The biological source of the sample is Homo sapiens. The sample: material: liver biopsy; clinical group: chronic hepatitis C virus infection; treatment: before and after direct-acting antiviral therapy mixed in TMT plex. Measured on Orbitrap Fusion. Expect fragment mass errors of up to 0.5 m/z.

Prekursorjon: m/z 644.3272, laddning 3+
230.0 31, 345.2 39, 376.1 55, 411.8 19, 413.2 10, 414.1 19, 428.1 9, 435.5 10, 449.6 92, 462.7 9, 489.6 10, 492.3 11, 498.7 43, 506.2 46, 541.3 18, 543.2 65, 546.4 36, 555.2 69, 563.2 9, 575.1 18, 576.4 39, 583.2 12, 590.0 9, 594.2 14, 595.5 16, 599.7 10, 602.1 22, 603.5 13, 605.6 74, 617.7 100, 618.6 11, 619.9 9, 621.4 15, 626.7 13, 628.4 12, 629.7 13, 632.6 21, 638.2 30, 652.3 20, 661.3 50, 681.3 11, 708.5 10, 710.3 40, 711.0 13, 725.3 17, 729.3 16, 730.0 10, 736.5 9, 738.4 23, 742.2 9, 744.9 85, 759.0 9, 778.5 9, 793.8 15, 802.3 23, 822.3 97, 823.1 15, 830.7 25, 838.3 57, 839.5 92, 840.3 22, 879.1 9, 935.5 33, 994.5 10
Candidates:
1) (tmt)-DS(ph)EAQRLPDSFK(tmt) (0.99)
Chemical formula: C75[13C]8H134N19[15N]2O29P
Precursor error: -0.3 ppm
Share of listed intensity explained: 47%
Source protein: Stomatin (STOM, P27105)
Protein positions: 9-20
Taxon: Homo sapiens
Measured neutral mass: 1929.960 Da
Order not shown by the fragments: E3-Q5, S10-F11
Fragment matches: 345.2 (b1), 376.1 (y1), 414.1 (b2-H3PO4), 449.6 (b6-H3PO4++), 498.7 (b6++), 506.2 (b7-H3PO4++ or y2-NH3), 543.2 (b3-H3PO4), 546.4 (y7++), 555.2 (b7++), 652.3 (b9-H2O++), 661.3 (b9++), 710.3 (y10++), 725.3 (y4), 729.3 (b11-H3PO4++), 744.9 (y11-H3PO4++), 778.5 (b11++), 793.8 (y11++), 822.3 (y5), 935.5 (y6)